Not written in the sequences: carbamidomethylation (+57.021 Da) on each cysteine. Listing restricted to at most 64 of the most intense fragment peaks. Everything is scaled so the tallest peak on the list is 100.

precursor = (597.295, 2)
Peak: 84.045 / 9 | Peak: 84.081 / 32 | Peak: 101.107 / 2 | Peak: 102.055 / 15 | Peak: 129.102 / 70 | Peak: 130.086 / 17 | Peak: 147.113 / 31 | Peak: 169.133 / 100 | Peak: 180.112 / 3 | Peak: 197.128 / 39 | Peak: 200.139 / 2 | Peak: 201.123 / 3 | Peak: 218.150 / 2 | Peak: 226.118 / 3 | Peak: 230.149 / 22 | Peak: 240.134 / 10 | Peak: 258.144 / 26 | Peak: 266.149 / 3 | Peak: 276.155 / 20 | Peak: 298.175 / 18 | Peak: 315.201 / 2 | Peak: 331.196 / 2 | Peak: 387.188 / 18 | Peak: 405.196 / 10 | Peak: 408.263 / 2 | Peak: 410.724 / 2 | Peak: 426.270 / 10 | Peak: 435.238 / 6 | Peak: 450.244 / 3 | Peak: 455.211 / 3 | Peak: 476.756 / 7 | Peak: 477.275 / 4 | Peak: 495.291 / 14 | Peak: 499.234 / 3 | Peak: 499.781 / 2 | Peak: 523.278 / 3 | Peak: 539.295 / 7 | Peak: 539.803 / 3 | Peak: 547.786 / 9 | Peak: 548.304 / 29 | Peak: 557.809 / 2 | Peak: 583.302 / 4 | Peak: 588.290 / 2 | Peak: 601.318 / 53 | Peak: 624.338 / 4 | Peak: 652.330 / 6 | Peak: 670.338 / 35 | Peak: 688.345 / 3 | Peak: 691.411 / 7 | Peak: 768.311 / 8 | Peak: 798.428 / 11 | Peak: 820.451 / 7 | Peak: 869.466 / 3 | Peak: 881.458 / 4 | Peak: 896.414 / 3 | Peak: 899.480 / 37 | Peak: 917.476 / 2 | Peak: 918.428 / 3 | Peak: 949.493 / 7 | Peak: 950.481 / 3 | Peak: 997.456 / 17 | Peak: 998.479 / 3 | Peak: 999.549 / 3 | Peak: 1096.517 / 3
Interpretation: PVTKS(ph)PVEEK
Certainty: 99%
Also possible: none
PTMs: phosphorylation on S5
Chemical formula: C49H85N12O20P
Monoisotopic mass: 1192.5741 Da
Intensity explained: 87%
Bonds covered: 8 of 9
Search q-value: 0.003
Order taken from the database: P6-V7
Explained peaks: y1 +K at 147.113; y2 +E at 276.155; y3 +E at 405.196; y5 +PV at 601.318; y6 +S(ph) at 768.311; y7 +K at 896.414; y8 +T at 997.456; y8²⁺ at 499.234; y9 +V at 1096.517; b2 +PV at 197.128; b3 +T at 298.175; b4 +K at 426.270; b8 at 918.428; y1-H2O at 129.102; y1-NH3 at 130.086; y2-H2O at 258.144; y3-H2O at 387.188; y5-H2O at 583.302; y6-H3PO4 at 670.338; y7-H3PO4 at 798.428; y8-H3PO4 at 899.480; y8-H3PO4²⁺ at 450.244; y9-H3PO4²⁺ at 499.781; b4-H2O at 408.263; b5-H3PO4 at 495.291; b7-H3PO4 at 691.411; b8-H3PO4 at 820.451; b9-H3PO4 at 949.493; a2 at 169.133; prec-H3PO4²⁺ at 548.304; prec-H2O²⁺ at 588.290; internal-VT at 201.123; internal-TK at 230.149; internal-PVEE at 455.211; E-H2O immonium at 84.045; K-NH3 immonium at 84.081; K immonium at 101.107; E immonium at 102.055

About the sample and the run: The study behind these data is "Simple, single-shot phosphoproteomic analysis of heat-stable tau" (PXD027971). Species listed for the study: Macaca mulatta and Rattus norvegicus. Experimental condition: material: dorsolateral prefrontal cortex; time: 28.6 years of age; age group: aged; extract: heat-stable fraction, TiO2 phosphopeptide enrichment. Proteolysis: trypsin. Instrument of acquisition: Q Exactive.